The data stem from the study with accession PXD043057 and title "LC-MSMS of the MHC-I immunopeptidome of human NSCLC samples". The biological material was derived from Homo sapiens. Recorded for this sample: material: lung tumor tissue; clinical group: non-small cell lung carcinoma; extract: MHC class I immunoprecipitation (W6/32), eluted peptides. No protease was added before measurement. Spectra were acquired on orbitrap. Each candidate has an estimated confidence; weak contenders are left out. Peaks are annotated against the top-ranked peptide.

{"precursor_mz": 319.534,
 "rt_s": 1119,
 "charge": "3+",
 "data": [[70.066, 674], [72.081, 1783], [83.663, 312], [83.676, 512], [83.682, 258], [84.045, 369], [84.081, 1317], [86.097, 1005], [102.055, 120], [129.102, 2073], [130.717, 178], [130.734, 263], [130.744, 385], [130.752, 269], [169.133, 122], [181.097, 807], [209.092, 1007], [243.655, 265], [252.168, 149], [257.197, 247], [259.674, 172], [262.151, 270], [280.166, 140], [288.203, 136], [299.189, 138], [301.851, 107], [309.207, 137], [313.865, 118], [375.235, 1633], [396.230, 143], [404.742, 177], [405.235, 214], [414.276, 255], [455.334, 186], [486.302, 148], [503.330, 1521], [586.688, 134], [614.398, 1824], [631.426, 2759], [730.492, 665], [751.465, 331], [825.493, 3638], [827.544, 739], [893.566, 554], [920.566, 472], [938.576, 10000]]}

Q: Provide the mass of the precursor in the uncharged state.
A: First m/z − 1.00728, then × 3: 955.580 Da.

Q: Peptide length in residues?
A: It has 8 residues.

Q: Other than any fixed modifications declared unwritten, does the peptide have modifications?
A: No modifications to list.

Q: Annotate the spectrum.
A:
m/z 288.203: y2
m/z 375.235: y3
m/z 503.330: y4
m/z 252.168: y4 2+
m/z 631.426: y5
m/z 730.492: y6
m/z 827.544: y7
m/z 414.276: y7 2+
m/z 825.493: b7
m/z 486.302: y4-NH3
m/z 243.655: y4-NH3 2+
m/z 614.398: y5-NH3
m/z 209.092: b2-H2O
m/z 102.055: a1
m/z 257.197: internal KK
m/z 70.066: imm P
m/z 72.081: imm V
m/z 84.045: imm E-H2O
m/z 84.081: imm K-NH3
m/z 86.097: imm L/I

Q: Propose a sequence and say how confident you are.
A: {"EPVKKSRL": "99%"}